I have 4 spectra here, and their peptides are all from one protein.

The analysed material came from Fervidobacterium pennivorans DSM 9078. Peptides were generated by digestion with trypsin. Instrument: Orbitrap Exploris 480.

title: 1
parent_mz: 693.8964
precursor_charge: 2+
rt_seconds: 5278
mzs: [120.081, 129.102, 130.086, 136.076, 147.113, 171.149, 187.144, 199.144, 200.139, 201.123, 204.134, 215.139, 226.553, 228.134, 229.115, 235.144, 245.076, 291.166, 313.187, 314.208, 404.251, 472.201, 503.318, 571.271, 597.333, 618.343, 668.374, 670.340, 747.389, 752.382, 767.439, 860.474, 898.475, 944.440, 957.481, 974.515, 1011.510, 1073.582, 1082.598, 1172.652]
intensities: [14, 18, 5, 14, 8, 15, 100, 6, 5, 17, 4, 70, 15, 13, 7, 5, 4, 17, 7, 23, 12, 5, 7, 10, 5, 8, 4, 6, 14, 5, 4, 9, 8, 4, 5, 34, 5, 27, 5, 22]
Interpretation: TIVVNLEDVISGK - 0.99
Fragment matches: 129.102 [y1-H2O], 130.086 [y1-NH3], 147.113 [y1], 171.149 [int. VV-CO], 187.144 [a2], 199.144 [int. VV], 200.139 [int. NL-CO], 201.123 [int. IS], 204.134 [y2], 215.139 [b2], 228.134 [int. NL], 245.076 [int. ED], 291.166 [y3], 313.187 [int. VVN], 314.208 [b3], 404.251 [y4], 472.201 [int. NLED], 503.318 [y5], 618.343 [y6], 747.389 [y7], 860.474 [y8], 957.481 [y9-NH3], 974.515 [y9], 1073.582 [y10], 1172.652 [y11]

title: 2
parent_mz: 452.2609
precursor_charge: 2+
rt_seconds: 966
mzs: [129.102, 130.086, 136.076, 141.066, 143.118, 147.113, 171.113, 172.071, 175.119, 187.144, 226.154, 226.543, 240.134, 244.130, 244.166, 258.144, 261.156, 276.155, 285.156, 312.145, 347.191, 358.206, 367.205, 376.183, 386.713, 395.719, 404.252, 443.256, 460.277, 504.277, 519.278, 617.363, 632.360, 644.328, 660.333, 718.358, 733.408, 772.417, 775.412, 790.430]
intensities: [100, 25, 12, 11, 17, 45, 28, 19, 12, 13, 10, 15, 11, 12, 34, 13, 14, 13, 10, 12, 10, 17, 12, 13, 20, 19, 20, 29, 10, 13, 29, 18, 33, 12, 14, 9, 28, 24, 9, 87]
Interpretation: LGTLDKEK - 0.99
Fragment matches: 129.102 [y1-H2O], 130.086 [y1-NH3], 143.118 [a2], 147.113 [y1], 171.113 [b2], 244.130 [int. DK], 244.166 [a3], 258.144 [y2-H2O], 276.155 [y2], 358.206 [y6-H2O++], 367.205 [y6++], 386.713 [y7-H2O++], 395.719 [y7++], 404.252 [y3], 443.256 [parent-H2O++], 519.278 [y4], 632.360 [y5], 733.408 [y6], 772.417 [y7-H2O], 790.430 [y7]
Probably co-isolated: NGLIKDGGK (2+, m/z 451.26): 172.071 [b2], 261.156 [y3], 285.156 [b3], 376.183 [y4], 504.277 [y5], 617.363 [y6]

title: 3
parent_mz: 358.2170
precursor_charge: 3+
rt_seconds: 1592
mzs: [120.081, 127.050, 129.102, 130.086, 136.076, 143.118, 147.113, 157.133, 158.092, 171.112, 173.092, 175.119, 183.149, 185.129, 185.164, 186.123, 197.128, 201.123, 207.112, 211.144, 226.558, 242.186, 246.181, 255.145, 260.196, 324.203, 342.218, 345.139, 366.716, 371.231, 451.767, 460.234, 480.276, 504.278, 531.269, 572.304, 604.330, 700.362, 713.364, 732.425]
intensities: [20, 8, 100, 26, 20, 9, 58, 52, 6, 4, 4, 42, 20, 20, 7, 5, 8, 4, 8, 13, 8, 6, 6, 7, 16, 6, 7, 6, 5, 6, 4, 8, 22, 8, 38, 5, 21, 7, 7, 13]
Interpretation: IGGLKTDQLK - 0.99
Fragment matches: 129.102 [y1-H2O], 130.086 [y1-NH3], 143.118 [a2], 147.113 [y1], 171.112 [b2], 242.186 [y2-H2O], 260.196 [y2], 345.139 [int. TDQ], 366.716 [y6++], 371.231 [y3-NH3], 451.767 [y8++], 480.276 [y9++], 604.330 [y5], 732.425 [y6]

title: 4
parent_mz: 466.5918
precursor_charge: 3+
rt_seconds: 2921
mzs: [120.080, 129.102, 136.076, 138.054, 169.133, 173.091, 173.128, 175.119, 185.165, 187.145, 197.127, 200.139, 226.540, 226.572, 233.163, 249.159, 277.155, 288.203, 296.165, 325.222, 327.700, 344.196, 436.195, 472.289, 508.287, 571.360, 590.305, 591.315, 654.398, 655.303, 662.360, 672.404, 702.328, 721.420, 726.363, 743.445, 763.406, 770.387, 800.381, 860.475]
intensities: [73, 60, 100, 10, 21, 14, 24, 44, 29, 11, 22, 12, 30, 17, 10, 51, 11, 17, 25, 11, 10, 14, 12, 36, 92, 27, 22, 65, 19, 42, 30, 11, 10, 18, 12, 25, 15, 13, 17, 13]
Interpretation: KPVFVTAM[+15.9949]GYIR - 0.99
Fragment matches: 120.080 [immonium F], 136.076 [immonium Y], 169.133 [int. PV-CO], 173.091 [int. TA], 175.119 [y1], 197.127 [int. PV], 249.159 [int. YI-CO], 277.155 [int. YI], 288.203 [y2], 325.222 [b3], 327.700 [b6-H2O++], 344.196 [int. PVF], 472.289 [b4], 508.287 [y4], 571.360 [b5], 654.398 [b6-H2O], 662.360 [y6-CH4SO], 672.404 [b6], 726.363 [y6], 743.445 [b7], 763.406 [y7-CH4SO]

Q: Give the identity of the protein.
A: Periplasmic protein involved in polysaccharide export (Ferpe_0100, H9U9R9).

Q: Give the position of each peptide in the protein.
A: LGTLDKEK (207-214), TIVVNLEDVISGK (228-240), IGGLKTDQLK (523-532), KPVFVTAMGYIR (793-804).

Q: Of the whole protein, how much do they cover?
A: Coverage by residue: 43 of 1148 (4%).